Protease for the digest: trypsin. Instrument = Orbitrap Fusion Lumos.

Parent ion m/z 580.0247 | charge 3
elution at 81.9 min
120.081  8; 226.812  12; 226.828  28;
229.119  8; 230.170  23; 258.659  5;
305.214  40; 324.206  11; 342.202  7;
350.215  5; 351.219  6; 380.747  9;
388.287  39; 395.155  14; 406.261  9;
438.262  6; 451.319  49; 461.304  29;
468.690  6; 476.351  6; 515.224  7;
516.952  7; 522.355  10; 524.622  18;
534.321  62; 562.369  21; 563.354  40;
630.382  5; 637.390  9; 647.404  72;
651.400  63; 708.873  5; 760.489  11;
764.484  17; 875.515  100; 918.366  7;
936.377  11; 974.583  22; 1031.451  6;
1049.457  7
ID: (tmtpro)-TQLIDVIAEK(tmtpro)
Estimated confidence: very strong
Elemental formula: C66[13C]14H138N14[15N]4O23 | Calculated mass: 1737.0533 Da | Precursor error: -0.6 ppm | Intensity explained: 57% | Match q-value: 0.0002 | Precursor neutral mass: 1737.052 Da | Order not fixed by the main ion series: A8-E9
Assigned peaks:
229.119,int. ID
305.214,whole tag
342.202,int. LID
406.261,b1
451.319,y1
534.321,b2
630.382,b3-NH3
647.404,b3
651.400,y3
760.489,b4
764.484,y4
875.515,b5
974.583,b6